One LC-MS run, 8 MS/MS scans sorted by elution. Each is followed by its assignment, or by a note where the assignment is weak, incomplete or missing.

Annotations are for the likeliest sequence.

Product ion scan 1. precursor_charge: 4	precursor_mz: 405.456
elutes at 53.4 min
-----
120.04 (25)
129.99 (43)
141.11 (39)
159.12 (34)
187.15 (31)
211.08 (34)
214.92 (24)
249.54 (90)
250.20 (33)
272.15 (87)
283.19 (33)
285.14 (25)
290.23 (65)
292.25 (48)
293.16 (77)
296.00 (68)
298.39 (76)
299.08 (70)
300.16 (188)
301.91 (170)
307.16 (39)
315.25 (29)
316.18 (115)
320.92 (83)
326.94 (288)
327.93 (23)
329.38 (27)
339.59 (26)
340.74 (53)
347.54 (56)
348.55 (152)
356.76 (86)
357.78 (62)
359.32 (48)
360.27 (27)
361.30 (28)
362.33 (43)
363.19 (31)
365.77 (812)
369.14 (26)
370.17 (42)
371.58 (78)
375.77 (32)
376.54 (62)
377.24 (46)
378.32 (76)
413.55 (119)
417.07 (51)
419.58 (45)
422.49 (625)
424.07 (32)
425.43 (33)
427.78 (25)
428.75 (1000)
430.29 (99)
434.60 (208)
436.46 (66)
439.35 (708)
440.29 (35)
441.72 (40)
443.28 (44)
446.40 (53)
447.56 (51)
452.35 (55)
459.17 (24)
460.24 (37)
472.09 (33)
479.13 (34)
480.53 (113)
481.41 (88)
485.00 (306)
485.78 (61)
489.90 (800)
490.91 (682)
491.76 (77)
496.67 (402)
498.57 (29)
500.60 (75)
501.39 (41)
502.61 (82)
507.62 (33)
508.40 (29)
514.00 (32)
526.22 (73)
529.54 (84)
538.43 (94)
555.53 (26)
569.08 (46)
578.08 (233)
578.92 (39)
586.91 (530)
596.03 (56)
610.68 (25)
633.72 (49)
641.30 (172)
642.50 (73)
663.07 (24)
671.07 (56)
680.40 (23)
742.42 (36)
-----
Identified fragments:
365.77 → y6^2
439.35 → y7^2 +F
489.90 → y8^2 +T
326.94 → y8^3
526.22 → b4
641.30 → b5 +D
742.42 → b6 +T
538.43 → y9-H2O^2
300.16 → a2
120.04 → imm(F)
159.12 → imm(W)
642.50 → b5 M+1
Suggested sequence: (+27.99)-IWTPDTFFHNGKK
Confidence in the match: 60%
Competing matches: IWT(+27.99)PDTFFHNGKK (confidence 30%)

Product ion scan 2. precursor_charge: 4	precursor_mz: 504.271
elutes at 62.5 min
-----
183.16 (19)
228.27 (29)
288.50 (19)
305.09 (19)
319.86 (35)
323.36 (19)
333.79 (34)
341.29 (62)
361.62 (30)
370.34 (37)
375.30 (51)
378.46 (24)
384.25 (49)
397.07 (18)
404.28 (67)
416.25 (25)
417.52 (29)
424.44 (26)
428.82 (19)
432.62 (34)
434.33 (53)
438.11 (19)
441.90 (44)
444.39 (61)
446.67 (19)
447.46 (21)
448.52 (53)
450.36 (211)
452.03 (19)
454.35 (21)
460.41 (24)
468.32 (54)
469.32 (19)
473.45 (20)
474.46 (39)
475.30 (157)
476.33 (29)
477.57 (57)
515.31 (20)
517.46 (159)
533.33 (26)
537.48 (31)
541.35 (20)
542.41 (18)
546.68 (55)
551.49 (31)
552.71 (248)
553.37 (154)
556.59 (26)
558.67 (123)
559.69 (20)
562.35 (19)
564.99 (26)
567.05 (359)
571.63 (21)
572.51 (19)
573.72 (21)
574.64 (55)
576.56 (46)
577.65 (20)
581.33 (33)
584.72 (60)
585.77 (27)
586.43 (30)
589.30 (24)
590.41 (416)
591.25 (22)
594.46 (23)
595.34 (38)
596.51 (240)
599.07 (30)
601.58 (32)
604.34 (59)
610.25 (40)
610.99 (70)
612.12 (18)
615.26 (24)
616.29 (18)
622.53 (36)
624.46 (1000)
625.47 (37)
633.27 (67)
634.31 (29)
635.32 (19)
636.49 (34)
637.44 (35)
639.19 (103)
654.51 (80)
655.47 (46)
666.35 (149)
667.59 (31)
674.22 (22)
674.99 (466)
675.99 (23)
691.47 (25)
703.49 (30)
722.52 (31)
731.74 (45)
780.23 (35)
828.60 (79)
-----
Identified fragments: none made
Suggested sequence: not identified

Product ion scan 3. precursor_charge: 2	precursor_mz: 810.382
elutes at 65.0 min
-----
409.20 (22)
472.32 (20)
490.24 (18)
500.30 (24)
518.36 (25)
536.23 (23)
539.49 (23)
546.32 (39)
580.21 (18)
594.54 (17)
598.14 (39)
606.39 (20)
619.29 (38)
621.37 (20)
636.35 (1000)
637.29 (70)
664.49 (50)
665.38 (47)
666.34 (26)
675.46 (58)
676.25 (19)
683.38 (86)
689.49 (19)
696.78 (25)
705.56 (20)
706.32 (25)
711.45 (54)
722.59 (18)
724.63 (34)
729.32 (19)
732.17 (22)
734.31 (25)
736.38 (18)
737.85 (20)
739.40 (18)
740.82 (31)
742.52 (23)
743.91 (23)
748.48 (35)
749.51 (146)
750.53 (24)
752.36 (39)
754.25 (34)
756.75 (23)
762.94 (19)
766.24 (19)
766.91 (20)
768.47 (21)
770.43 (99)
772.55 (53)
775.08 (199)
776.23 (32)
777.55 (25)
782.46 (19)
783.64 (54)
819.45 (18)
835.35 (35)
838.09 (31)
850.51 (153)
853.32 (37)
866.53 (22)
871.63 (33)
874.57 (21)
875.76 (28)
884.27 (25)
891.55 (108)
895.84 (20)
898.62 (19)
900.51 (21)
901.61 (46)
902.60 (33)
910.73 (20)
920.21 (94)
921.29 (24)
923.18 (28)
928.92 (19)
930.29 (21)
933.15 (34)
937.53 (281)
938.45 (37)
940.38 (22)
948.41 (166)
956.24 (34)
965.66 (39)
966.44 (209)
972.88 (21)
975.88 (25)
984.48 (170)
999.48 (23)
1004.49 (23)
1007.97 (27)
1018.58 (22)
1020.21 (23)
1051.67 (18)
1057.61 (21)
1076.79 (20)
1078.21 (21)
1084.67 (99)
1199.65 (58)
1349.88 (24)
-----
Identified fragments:
636.35 → y6
749.51 → y7 +I
850.51 → y8 +T
937.53 → y9 +S
1084.67 → y10 +F
1199.65 → y11 +D
536.23 → b5
683.38 → b6 +F
770.43 → b7 +S
984.48 → b9 +TI
752.36 → b7-H2O
853.32 → b8-H2O
966.44 → b9-H2O
637.29 → y6 M+1
750.53 → y7 M+1
938.45 → y9 M+1
Suggested sequence: (+27.99)-GSFTDFSTIPSSAFK
Confidence in the match: 50%
Competing matches: GS(+27.99)FTDFSTIPSSAFK (confidence 20%); GSFT(+27.99)DFSTIPSSAFK (confidence 15%)

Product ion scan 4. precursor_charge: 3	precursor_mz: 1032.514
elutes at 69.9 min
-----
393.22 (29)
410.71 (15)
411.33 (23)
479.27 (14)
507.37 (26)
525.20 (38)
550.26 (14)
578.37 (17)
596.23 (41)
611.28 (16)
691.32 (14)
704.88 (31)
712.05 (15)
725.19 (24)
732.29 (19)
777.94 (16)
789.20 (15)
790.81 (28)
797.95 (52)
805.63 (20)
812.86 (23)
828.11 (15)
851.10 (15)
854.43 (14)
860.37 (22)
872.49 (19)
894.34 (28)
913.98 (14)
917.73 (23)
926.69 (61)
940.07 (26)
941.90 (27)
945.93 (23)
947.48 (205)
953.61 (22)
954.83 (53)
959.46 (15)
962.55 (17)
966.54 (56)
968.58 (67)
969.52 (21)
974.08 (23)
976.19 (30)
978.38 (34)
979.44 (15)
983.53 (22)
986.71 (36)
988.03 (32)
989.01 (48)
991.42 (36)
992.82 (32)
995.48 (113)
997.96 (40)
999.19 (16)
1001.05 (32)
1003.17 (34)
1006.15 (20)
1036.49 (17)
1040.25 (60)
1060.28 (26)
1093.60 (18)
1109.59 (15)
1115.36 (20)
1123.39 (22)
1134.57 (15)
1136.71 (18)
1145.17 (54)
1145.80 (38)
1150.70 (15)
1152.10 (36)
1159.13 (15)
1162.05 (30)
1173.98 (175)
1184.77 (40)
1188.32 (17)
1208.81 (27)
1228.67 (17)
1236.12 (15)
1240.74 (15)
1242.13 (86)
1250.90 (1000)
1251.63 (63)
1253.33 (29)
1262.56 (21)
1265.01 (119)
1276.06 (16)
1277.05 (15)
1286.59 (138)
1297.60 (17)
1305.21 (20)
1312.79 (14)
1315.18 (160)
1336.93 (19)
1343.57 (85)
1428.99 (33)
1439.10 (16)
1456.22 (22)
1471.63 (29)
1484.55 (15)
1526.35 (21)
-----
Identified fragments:
926.69 → y17^2
1145.17 → y22^2
1173.98 → y23^2 +G
1250.90 → y25^2 +PG
1286.59 → y26^2 +A
1315.18 → y27^2 +G
1343.57 → y28^2 +G
947.48 → y30^3 +PG
411.33 → b6
525.20 → b8 +GG
596.23 → b9 +A
1265.01 → b29^2
393.22 → b6-H2O
1242.13 → y25-NH3^2 or y25-H2O^2
Suggested sequence: (+27.99)-GGGGPGGGAPGGPGLGLGSLGEERFPVVNTAYGR
Confidence in the match: 35%

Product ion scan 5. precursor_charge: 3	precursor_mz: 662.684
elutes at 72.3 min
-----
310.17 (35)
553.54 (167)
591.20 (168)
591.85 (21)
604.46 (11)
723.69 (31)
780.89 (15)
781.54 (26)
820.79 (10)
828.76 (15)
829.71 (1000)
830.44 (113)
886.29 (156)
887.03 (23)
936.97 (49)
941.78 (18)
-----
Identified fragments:
723.69 → y12^2
781.54 → y13^2 +D
829.71 → y14^2 +P
553.54 → y14^3
936.97 → y16^2 +TI
310.17 → b3-H2O
886.29 → y15^2 or y7-NH3
Suggested sequence: ITIPDLTDVN(+0.98)AIDRWSR
Confidence in the match: 40%

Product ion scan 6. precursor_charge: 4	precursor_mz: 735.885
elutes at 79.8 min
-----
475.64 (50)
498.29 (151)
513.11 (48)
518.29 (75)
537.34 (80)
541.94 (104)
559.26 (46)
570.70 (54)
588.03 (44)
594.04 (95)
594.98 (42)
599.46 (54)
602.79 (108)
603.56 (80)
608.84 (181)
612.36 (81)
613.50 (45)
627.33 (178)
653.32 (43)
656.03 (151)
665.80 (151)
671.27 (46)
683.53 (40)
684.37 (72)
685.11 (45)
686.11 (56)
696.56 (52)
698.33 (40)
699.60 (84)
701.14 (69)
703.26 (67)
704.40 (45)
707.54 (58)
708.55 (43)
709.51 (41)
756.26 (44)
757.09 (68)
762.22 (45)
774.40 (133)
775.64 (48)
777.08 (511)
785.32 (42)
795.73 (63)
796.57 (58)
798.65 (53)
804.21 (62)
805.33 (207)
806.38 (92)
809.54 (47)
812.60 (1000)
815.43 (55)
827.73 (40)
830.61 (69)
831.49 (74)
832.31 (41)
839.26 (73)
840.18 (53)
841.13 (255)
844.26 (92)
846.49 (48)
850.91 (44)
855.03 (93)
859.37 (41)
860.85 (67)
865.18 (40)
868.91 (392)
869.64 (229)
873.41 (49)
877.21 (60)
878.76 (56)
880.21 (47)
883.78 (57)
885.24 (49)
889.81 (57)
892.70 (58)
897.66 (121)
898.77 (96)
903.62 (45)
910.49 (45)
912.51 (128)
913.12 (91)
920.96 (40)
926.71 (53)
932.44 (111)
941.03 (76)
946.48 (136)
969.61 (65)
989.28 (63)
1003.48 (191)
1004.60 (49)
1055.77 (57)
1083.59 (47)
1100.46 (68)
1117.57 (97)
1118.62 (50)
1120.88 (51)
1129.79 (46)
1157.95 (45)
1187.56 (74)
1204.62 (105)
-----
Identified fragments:
498.29 → y4
627.33 → y5 +E
774.40 → y6 +F
946.48 → y7 +D(+57.02)
1003.48 → y8 +G
1117.57 → y9 +N
1204.62 → y10 +S
612.36 → b5
656.03 → b11^2
777.08 → b13^2 +IE
812.60 → b14^2 +A
868.91 → b15^2 +I
912.51 → b16^2 +S
608.84 → b16^3
665.80 → b18^3 +NG
844.26 → b22^3
932.44 → b24^3 or y24-H2O^3
1004.60 → y8 M+1
1118.62 → y9 M+1
Suggested sequence: KQEIIKVTEQLIEAISNGD(+57.02)FESYTK
Confidence in the match: 70%

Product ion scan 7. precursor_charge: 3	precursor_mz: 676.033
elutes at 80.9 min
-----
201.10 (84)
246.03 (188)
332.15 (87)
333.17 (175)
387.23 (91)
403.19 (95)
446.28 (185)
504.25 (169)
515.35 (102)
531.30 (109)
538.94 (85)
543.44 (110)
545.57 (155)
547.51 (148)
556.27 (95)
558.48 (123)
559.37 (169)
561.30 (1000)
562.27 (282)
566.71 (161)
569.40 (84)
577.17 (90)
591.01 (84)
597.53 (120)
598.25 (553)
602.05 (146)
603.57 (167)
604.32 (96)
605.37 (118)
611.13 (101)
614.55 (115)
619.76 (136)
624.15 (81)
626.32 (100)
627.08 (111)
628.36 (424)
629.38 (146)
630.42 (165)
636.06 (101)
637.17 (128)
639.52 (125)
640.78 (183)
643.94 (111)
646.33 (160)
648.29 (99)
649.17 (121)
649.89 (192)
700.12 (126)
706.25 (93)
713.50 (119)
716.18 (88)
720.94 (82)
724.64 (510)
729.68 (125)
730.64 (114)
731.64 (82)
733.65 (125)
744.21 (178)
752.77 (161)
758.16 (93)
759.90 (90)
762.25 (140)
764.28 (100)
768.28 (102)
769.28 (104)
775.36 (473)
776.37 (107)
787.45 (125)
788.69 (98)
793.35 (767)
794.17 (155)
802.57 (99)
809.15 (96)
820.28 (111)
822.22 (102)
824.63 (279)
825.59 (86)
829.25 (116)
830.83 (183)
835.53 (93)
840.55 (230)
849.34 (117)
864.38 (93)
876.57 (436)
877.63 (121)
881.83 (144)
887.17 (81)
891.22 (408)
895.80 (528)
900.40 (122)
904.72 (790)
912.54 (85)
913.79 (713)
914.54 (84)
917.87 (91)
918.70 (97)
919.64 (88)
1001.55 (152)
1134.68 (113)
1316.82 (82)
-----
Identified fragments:
246.03 → y2 +AR
333.17 → y3 +S
446.28 → y4 +I
561.30 → y5 +S(+27.99)
775.36 → y7 +TL
876.57 → y8 +T
913.79 → y17^2
201.10 → b2 +TV
605.37 → b6
626.32 → b12^2
733.65 → b14^2 +TL
891.22 → b17^2 +S(+27.99)IS
387.23 → b4-H2O
787.45 → b8-H2O
1001.55 → b10-H2O
724.64 → b14-H2O^2
504.25 → b5 or y9^2
562.27 → y5 M+1
776.37 → y7 M+1
877.63 → y8 M+1
Suggested sequence: TVFGVTTVLTMTTLS(+27.99)ISAR
Confidence in the match: 55%
Competing matches: TVFGVTTVLTMTT(+27.99)LSISAR (confidence 30%)

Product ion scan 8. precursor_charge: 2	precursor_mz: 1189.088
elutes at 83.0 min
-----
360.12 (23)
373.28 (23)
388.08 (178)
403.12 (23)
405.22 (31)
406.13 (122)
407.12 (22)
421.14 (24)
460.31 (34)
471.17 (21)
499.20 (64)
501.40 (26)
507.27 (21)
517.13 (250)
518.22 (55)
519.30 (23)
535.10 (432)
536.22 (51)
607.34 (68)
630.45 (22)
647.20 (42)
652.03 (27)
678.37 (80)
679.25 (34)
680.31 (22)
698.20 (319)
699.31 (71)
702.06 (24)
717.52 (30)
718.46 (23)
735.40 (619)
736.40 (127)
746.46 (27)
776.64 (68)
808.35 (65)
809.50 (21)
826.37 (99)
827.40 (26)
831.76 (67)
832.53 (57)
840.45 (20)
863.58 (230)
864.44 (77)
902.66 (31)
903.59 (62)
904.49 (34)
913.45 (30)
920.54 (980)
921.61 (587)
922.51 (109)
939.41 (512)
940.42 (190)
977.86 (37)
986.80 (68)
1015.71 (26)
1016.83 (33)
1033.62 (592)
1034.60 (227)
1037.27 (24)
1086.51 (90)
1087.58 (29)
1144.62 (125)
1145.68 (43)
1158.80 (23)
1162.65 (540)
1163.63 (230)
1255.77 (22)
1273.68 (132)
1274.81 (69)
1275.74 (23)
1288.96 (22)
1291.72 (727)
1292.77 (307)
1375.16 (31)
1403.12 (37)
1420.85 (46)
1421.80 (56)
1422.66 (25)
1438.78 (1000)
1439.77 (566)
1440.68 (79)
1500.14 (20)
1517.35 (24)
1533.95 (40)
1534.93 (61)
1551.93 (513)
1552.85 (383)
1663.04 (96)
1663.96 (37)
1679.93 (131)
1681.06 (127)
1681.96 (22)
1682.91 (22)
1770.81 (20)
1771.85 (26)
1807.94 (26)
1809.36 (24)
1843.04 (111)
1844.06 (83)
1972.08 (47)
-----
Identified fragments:
373.28 → y3 +VVR
460.31 → y4 +S
607.34 → y5 +F
678.37 → y6 +A
735.40 → y7 +G
863.58 → y8 +K
920.54 → y9 +G
1033.62 → y10 +L
1162.65 → y11 +E
1291.72 → y12 +E
1438.78 → y13 +F
1551.93 → y14 +L
1679.93 → y15 +Q
840.45 → y15^2
1843.04 → y16 +Y
1972.08 → y17 +E
406.13 → b3 +(+27.99)-FTE
535.10 → b4 +E
698.20 → b5 +Y
826.37 → b6 +Q
939.41 → b7 +L
1086.51 → b8 +F
1770.81 → b15
903.59 → y9-NH3
1144.62 → y11-H2O
1273.68 → y12-H2O
1420.85 → y13-H2O
1421.80 → y13-NH3
388.08 → b3-H2O
517.13 → b4-H2O
808.35 → b6-H2O
507.27 → a4
407.12 → b3 M+1
536.22 → b4 M+1
679.25 → y6 M+1
699.31 → b5 M+1
736.40 → y7 M+1
809.50 → b6-H2O M+1
827.40 → b6 M+1
864.44 → y8 M+1
904.49 → y9-NH3 M+1
921.61 → y9 M+1
940.42 → b7 M+1
1034.60 → y10 M+1
1087.58 → b8 M+1
1163.63 → y11 M+1
1274.81 → y12-H2O M+1
1292.77 → y12 M+1
1422.66 → y13-NH3 M+1
1439.77 → y13 M+1
1552.85 → y14 M+1
1681.06 → y15 M+1
1771.85 → b15 M+1
1844.06 → y16 M+1
Suggested sequence: (+27.99)-FTEEYQLFEELGKGAFSVVR
Confidence in the match: 65%
Competing matches: FT(+27.99)EEYQLFEELGKGAFSVVR (confidence 20%)

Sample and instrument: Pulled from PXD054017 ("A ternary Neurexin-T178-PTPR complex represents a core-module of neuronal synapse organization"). Species in the dataset: Mus musculus and Rattus norvegicus. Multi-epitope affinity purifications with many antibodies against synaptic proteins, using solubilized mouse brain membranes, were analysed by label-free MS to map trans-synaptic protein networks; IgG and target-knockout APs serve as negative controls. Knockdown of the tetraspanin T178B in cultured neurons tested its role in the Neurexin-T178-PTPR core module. The sample: material: brain membrane fraction; treatment: affinity purification with anti-GBRA1; method: Orbitrap Elite, CID top10. Proteolytic enzyme: trypsin. Fragment masses are of low resolution, good to about 0.5 m/z.